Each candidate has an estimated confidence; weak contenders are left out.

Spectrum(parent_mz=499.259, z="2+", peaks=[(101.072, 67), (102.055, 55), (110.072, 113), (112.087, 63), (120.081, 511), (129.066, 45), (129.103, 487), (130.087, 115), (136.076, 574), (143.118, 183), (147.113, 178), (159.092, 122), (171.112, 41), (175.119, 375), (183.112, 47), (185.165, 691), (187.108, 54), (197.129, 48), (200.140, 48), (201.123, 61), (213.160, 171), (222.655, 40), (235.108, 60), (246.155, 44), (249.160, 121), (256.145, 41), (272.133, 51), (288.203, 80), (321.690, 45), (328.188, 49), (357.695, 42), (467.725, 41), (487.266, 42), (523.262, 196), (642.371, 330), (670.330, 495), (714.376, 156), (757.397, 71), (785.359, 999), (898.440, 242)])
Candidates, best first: {"VLDFSFNR": 0.98}
Formula: C46H68N12O13
Calculated mass: 996.5029 Da
Intensity explained: 54%
Organism: Trypanosoma brucei
Observed mass: 996.503 Da
What each peak is: 785.359 (y6), 185.165 (a2), 120.081 (imm(F)), 670.330 (y5), 175.119 (y1), 898.440 (y7), 523.262 (y4), 213.160 (b2), 112.087 (imm(R-NH3)), 235.108 (int(FS)), 272.133 (y2-NH3), 328.188 (b3)

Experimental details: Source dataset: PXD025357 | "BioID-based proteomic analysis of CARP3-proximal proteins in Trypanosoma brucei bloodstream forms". The sample material stems from Trypanosoma brucei. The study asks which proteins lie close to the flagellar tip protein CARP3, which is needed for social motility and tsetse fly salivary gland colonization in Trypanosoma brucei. Recorded for this sample: material: cells; time: bloodstream form. For digestion, trypsin was used. The data come from Q Exactive. Peaks come from MaxQuant's processed lists, in which most multiply charged fragments are given as 1+.